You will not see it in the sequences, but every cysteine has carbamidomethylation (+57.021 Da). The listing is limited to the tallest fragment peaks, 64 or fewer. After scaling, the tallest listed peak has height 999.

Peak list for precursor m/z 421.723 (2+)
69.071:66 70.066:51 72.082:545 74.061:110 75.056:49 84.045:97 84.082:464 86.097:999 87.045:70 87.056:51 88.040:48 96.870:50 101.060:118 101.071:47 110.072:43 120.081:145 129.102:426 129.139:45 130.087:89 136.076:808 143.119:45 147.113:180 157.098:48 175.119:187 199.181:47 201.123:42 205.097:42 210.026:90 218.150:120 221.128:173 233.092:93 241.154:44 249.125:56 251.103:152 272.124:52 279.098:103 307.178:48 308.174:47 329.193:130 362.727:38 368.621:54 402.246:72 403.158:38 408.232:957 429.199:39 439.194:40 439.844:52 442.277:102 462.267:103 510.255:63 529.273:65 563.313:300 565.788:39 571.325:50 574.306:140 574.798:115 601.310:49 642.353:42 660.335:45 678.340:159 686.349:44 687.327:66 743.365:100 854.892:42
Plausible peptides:
* VGDELPGR (confidence 99%)
Modified residues: none
Monoisotopic mass: 841.4294 Da
Bond coverage: 6 of 7
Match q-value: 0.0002
Protein's organism: Saccharomyces cerevisiae
Measured neutral mass: 841.431 Da
Order not shown by the fragments: P6-G7
Annotation: 86.10 -> Imm-L/I; 72.08 -> Imm-V; 129.10 -> a2; 175.12 -> y1; 329.19 -> y3; 442.28 -> y4; 743.37 -> y7; 84.05 -> Imm-E-H2O; 272.12 -> b3; 70.07 -> Imm-P; 571.33 -> y5; 157.10 -> b2; 88.04 -> Imm-D; 686.35 -> y6

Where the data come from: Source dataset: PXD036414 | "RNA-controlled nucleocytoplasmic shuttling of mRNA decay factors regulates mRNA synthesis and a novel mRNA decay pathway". Origin (species): Saccharomyces cerevisiae. The sample: treatment: anti-FLAG pull-down (bait Xrn1-FLAG); extract: SDS-PAGE in-gel tryptic digest. Digestion: trypsin. Mass spectrometer Q Exactive, fragmentation HCD.